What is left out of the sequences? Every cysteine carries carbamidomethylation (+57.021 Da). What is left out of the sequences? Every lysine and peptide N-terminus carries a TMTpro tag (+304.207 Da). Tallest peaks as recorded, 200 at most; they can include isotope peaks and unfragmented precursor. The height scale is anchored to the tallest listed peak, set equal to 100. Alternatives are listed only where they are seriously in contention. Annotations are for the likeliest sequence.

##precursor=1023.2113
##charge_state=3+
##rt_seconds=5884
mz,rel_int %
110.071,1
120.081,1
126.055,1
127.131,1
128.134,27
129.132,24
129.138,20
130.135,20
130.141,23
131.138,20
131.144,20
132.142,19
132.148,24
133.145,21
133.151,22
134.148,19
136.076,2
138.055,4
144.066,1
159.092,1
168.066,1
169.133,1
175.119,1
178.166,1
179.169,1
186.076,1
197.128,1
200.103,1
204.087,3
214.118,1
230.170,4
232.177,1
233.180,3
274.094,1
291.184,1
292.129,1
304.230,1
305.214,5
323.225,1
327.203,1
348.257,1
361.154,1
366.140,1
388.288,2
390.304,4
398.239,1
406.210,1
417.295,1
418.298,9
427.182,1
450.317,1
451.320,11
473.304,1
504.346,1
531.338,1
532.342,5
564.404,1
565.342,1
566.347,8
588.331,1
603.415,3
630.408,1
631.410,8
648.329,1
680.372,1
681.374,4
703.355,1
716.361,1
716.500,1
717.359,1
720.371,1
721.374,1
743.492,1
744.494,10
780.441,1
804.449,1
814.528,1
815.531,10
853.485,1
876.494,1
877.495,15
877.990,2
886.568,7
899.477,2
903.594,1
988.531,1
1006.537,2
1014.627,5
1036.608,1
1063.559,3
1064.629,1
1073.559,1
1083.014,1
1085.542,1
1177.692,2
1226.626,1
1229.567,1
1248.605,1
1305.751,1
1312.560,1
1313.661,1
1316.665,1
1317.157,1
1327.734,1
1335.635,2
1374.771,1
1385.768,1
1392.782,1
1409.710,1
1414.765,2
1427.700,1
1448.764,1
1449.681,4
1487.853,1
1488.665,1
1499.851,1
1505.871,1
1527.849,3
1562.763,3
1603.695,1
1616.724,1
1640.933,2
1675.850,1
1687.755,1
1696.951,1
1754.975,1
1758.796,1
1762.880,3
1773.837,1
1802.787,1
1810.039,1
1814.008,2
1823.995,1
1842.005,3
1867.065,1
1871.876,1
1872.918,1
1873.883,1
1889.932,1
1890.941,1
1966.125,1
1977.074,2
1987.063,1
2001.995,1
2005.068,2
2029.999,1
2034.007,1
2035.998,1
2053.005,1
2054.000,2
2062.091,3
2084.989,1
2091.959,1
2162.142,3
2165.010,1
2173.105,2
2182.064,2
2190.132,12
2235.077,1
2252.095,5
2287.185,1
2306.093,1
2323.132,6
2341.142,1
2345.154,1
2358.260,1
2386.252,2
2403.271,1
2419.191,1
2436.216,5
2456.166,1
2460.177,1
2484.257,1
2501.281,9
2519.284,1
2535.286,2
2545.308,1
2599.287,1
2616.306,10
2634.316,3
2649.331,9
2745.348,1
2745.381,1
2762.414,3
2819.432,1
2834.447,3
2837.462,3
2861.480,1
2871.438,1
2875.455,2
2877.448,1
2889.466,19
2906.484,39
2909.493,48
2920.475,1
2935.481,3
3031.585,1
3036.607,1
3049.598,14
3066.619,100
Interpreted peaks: no assignments
Ranking: no confident match
Measured neutral mass: 3066.612 Da

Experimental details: Sample species: Rattus norvegicus. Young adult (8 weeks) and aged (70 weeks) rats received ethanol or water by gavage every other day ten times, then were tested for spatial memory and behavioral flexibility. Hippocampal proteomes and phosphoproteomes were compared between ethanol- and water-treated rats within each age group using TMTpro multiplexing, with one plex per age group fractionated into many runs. Recorded for this sample: material: hippocampus; time: aged (70 weeks old at start); tmt mix: ethanol gavage and water gavage rats; fraction: 13. Proteins were cut into peptides with trypsin. The instrument used was Q Exactive HF.